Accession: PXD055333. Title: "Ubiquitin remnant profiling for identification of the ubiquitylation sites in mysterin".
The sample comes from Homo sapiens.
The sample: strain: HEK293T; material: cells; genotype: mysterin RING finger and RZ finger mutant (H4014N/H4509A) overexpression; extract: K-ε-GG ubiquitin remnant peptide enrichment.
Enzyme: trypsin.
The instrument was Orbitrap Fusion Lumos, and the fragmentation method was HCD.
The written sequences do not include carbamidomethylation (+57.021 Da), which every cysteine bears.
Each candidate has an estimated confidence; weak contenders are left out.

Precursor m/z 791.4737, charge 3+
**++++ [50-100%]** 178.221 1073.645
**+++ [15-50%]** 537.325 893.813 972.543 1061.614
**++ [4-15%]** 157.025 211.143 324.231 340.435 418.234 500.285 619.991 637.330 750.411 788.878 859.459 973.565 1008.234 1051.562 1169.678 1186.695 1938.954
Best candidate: KWTTTALGLLTIPIIIHPIDR
Probability correct: 90%
Alternatives: none close
PTMs: none | Molecular formula: C112H186N28O28 | Mass error: +0.1 ppm | Bond coverage: 7 of 20 | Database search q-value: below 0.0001 | Protein: Mitochondrial fission process protein 1 (MTFP1, Q9UDX5) | Species: Homo sapiens | Order not fixed by the main ion series: K1-G8, L10-T11, P13-I15, P18-R21
Matched peaks:
| m/z | ion |
|---|---|
| 211.143 | internal IP |
| 500.285 | y4+ |
| 537.325 | y9++ |
| 637.330 | y5+ |
| 750.411 | y6+ |
| 859.459 | b8+ |
| 972.543 | b9+ |
| 1073.645 | y9+ |
| 1169.678 | b11-NH3+ |
| 1186.695 | b11+ |